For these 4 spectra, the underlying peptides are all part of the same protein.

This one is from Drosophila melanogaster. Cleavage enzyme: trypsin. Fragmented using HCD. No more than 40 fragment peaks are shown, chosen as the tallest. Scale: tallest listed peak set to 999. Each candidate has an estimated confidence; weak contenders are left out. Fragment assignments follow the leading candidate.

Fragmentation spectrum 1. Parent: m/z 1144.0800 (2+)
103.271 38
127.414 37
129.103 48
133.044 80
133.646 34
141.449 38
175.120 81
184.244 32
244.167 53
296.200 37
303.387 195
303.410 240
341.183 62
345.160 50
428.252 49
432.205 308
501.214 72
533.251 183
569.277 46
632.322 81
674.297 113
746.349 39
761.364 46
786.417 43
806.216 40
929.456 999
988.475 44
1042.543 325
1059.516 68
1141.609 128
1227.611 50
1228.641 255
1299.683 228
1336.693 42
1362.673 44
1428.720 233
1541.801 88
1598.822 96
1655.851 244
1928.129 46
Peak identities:
y_1 +R 175.12
y_3 +PC(+57.02) 432.21
y_4 +T 533.25
y_5 +V 632.32
y_6 +E 761.36
y_8 +PA 929.46
y_9 +L 1042.54
y_10 +V 1141.61
y_11 +S 1228.64
y_12 +A 1299.68
y_13 +E 1428.72
y_14 +L 1541.80
y_15 +G 1598.82
b_3 +LAC(+57.02) 345.16
b_8 746.35
b_10 +LE 988.48
b_11 +A 1059.52
b_17 1655.85
b_5-H2O 501.21
b_13-H2O 1227.61
imm. C(cam) 133.04
Candidates, best first:
1) LAC(+57.02)SSLGGLEASVLPAEVTPC(+57.02)R (confidence 0.99)

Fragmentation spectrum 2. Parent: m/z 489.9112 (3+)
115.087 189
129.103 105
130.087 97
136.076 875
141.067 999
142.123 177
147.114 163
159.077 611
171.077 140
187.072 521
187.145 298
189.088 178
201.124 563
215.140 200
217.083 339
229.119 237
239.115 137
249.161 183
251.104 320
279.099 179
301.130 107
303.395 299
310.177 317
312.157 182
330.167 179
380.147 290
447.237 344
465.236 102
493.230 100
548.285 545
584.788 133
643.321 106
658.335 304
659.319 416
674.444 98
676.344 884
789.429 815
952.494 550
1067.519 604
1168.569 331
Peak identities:
y_1 +K 147.11
y_2 +Y 310.18
y_3 +H 447.24
y_4 +T 548.29
y_5 +Q 676.34
y_6 +I 789.43
y_7 +Y 952.49
y_8 +D 1067.52
y_9 +T 1168.57
y_9^2 584.79
b_2 +AD 187.07
y_1-H2O 129.10
y_1-NH3 130.09
y_5-H2O 658.34
y_5-NH3 659.32
a_2 159.08
int. LT-CO 187.15
int. TD-CO 189.09
int. DL-CO 201.12
int. LT 215.14
int. TD 217.08
int. DL 229.12
int. TH 239.12
int. DY-CO 251.10
int. DY 279.10
int. HY 301.13
int. DLT-H2O 312.16
int. DLT 330.17
int. TDY 380.15
int. LTDY 493.23
imm. Y 136.08
Candidates, best first:
1) ADLTDYIQTHYK (confidence 0.99)

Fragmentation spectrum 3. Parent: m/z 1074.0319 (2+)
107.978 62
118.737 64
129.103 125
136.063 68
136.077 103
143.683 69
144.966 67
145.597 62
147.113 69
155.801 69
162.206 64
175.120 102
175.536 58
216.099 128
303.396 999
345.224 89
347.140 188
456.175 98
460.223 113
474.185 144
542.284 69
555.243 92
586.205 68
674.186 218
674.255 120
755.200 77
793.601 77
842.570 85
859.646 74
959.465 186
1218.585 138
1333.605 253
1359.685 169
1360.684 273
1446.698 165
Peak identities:
y_1 +R 175.12
y_3 +IG 345.22
y_8 959.47
y_11 +GTT 1218.59
y_12 +D 1333.61
y_13 +L 1446.70
b_2 +TN 216.10
b_3 +M 347.14
b_4 +L 460.22
Candidates, best first:
1) TNMLLQLDGTTPIC(+57.02)EDIGR (confidence 0.99)

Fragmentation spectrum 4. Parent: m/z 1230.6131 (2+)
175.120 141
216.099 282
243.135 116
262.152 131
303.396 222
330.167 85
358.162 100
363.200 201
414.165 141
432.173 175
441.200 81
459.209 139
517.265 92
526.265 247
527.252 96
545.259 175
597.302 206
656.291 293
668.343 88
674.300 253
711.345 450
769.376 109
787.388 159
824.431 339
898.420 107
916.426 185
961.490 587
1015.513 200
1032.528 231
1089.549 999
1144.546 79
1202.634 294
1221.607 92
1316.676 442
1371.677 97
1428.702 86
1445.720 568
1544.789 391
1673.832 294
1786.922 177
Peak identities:
y_1 +R 175.12
y_2 +S 262.15
y_3 +T 363.20
y_4 +Y 526.27
y_5 +A 597.30
y_6 +N 711.35
y_7 +L 824.43
y_8 +H 961.49
y_9 +A 1032.53
y_10 +G 1089.55
y_11 +L 1202.63
y_12 +N 1316.68
y_13 +E 1445.72
y_14 +V 1544.79
y_15 +E 1673.83
y_16 +L 1786.92
b_2 +SQ 216.10
b_4 +TD 432.17
b_5 +L 545.26
b_6 +E 674.30
b_7 +L 787.39
b_8 +E 916.43
b_10 +VE 1144.55
b_12 +NL 1371.68
b_13 +G 1428.70
b_4-H2O 414.17
b_5-H2O 527.25
b_6-H2O 656.29
b_7-H2O 769.38
b_8-H2O 898.42
a_5 517.27
p-H2O^2 1221.61
int. LE 243.14
int. TDL 330.17
int. DLE 358.16
int. TDLE 459.21
Candidates, best first:
1) SQTDLELEVENLGAHLNAYTSR (confidence 0.99)

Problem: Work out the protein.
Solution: Mitochondrial-processing peptidase subunit beta (UQCR-C1, Q9VFF0).

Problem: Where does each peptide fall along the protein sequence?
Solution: SQTDLELEVENLGAHLNAYTSR (98-119), ADLTDYIQTHYK (207-218), LACSSLGGLEASVLPAEVTPCR (238-259), TNMLLQLDGTTPICEDIGR (387-405).

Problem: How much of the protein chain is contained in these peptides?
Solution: 75/470 residues (16%).